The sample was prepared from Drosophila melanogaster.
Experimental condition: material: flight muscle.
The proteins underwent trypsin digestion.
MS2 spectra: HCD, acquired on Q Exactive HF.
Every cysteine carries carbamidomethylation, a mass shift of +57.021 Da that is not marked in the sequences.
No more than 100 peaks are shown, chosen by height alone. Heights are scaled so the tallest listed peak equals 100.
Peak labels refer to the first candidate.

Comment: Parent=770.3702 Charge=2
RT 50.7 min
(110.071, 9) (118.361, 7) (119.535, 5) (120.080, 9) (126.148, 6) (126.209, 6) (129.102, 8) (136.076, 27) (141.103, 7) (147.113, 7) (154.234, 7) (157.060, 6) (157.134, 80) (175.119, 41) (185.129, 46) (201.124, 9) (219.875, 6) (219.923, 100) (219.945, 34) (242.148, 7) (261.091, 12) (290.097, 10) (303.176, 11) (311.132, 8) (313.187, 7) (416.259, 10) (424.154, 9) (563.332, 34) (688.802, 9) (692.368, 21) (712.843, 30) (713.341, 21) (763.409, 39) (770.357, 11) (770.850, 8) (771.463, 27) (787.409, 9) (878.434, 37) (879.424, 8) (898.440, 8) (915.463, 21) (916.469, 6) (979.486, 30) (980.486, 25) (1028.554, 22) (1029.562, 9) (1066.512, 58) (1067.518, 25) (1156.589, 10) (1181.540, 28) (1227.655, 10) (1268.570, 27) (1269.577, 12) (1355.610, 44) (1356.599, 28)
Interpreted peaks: [(157.134, "a2"), (1066.512, "y9"), (185.129, "b2"), (1355.610, "y12"), (175.119, "y1"), (763.409, "y6"), (878.434, "y7"), (563.332, "y4"), (979.486, "y8"), (1181.540, "y10"), (1268.570, "y11"), (980.486, "y8 13C"), (1067.518, "y9 13C"), (692.368, "y5"), (1269.577, "y11 13C"), (303.176, "y2"), (290.097, "internal SSD"), (416.259, "y3"), (120.080, "immonium F"), (201.124, "internal LS"), (242.148, "internal LQ")]
Interpretation: ALSSDSTDAEFLQR
Match confidence: confident
Calculated mass: 1538.7213 Da
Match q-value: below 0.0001
Protein: Sphingomyelin phosphodiesterase (Asm, D6W4U0)
Protein positions: 117-130
Species: Drosophila melanogaster